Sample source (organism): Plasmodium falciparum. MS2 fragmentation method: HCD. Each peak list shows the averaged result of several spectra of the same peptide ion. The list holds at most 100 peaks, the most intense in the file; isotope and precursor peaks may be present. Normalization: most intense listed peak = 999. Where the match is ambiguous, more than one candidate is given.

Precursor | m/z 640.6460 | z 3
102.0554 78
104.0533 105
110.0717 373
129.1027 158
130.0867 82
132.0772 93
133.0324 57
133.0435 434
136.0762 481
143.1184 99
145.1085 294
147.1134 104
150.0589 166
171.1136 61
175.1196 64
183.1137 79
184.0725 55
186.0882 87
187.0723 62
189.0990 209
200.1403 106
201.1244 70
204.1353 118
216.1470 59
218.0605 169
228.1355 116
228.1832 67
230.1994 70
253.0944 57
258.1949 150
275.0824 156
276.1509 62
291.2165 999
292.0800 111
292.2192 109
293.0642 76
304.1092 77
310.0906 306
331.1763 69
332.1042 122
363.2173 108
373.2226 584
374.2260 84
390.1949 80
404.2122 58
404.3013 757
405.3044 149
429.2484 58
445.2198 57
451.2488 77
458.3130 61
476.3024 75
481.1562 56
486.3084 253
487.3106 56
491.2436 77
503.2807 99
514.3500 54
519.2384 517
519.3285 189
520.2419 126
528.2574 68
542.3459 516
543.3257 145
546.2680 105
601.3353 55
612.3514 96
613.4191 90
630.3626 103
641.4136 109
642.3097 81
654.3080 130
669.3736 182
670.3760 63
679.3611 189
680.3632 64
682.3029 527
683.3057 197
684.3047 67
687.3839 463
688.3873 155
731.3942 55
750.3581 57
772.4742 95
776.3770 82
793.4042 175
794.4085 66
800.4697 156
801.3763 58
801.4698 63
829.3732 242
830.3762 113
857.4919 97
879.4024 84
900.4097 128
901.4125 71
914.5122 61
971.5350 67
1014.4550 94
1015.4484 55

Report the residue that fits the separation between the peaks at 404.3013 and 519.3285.
The interval measures 115.0272 and matches aspartate (D), residue mass 115.0269.

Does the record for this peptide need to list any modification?
Yes, this peptide has an iTRAQ 4-plex tag on the N-terminus, carbamidomethylation on C10 and an iTRAQ 4-plex tag on K13.

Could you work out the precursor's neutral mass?
That works out to 1918.916 Da: (m/z − 1.00728) × 3.

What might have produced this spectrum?
(itraq4)-MNEYFANLNC(cam)DLK(itraq4)
How sure: 99%
Other contenders: none

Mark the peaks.
102.06: imm. E, 104.05: imm. M, 133.04: imm. C(cam), 136.08: imm. Y, 145.11: cleaved tag, 276.15: b1, 291.22: y1, 292.22: y1 iso1, 331.18: y4-H2O²⁺, 390.19: b2, 404.30: y2, 405.30: y2 iso1, 491.24: a3, 519.24: b3, 519.33: y3, 520.24: b3 iso1, 654.31: a4, 679.36: y4, 680.36: y4 iso1, 682.30: b4, 683.31: b4 iso1, 684.30: b4 iso2, 776.38: y5-NH3, 793.40: y5, 794.41: y5 iso1, 801.38: a5, 829.37: b5, 830.38: b5 iso1, 900.41: b6, 901.41: b6 iso1, 1014.46: b7, 1015.45: b7 iso1

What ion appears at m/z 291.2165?
The ion at m/z 291.2165 is y1, corresponding to the last residue (K), charge 1+.

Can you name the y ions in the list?
y1, y2, y3, y4 and y5.

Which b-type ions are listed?
b1, b2, b3, b4, b5, b6 and b7.